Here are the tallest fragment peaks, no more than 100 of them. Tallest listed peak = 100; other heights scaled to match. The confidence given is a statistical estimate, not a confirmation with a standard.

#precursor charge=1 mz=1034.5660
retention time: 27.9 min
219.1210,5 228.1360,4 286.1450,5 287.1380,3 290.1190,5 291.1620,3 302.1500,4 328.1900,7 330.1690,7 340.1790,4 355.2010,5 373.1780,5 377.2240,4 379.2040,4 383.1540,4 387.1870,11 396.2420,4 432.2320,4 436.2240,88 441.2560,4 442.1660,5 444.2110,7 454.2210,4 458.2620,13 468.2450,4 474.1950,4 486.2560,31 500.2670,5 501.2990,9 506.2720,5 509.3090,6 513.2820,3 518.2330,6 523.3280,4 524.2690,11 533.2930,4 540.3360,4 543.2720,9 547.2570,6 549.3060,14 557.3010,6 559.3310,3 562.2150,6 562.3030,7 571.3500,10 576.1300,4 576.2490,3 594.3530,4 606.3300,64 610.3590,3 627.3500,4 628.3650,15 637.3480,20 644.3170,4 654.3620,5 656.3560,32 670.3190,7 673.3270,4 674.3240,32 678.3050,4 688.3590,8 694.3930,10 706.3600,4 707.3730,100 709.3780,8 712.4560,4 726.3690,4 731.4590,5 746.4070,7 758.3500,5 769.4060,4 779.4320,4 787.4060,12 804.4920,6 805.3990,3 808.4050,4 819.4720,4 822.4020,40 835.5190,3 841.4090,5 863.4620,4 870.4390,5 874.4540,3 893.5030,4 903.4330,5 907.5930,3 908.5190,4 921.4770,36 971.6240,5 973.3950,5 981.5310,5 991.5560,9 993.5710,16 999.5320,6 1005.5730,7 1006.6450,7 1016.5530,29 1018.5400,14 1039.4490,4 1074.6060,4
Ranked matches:
- IVDTGIGMTK, tentative, 50%
- LVDTGIGMTK, tentative, 50%
Measured neutral mass: 1033.559 Da
Peaks accounted for, taking the likeliest candidate: 707.3730 y7, 436.2240 y4, 606.3300 y6, 822.4020 y8, 921.4770 y9, 656.3560 b7, 486.2560 b5, 1016.5530 precursor-H2O, 628.3650 a7, 549.3060 y5, 458.2620 a5, 787.4060 b8, 387.1870 int. DTGI, 328.1900 b3, 373.1780 int. VDTG, 290.1190 int. GMT, 870.4390 b9-H2O, 468.2450 b5-H2O, 228.1360 int. GIG, 379.2040 y3, 769.4060 b8-H2O, 302.1500 int. IGM, 805.3990 y8-NH3

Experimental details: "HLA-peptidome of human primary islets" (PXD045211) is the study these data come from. The sample was sourced from Homo sapiens. Keep in mind that nobody digested this sample with a protease before measuring it. MS/MS acquired on timsTOF SCP.